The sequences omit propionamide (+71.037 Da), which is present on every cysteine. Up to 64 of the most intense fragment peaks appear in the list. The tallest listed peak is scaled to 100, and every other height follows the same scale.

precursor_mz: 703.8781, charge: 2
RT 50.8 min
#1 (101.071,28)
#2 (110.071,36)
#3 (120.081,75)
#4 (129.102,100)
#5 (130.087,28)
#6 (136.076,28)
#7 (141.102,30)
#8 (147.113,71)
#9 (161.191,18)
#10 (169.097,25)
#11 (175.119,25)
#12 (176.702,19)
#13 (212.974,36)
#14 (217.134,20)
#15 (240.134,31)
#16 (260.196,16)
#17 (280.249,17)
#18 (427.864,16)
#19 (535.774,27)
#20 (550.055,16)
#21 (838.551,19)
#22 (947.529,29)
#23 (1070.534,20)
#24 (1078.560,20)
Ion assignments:
101.071  immonium Q
120.081  immonium F
129.102  y(1)-H2O
130.087  y(1)-NH3
147.113  y(1)
240.134  b(2)-H2O
260.196  y(2)
947.529  y(8)
1078.560  y(9)
Potential peptides:
  KEAMNQALNFIK | highly likely, 90%
Modifications: none; Precursor mass error: +2.0 ppm; Matched intensity: 53%; Bond coverage: 4 of 11; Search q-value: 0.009; From protein: Villin-1 (VIL1, Q3SZP7); Location: 309-320; Stretches of unproven order: K1-A3, N5-F10

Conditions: The biological source of the sample is Bos taurus. Experimental condition: strain: German Holstein; material: kidney cortex and medulla; medium: total mixed ration, 15% crude protein. Cleaved with trypsin. For these measurements the instrument was Q Exactive HF.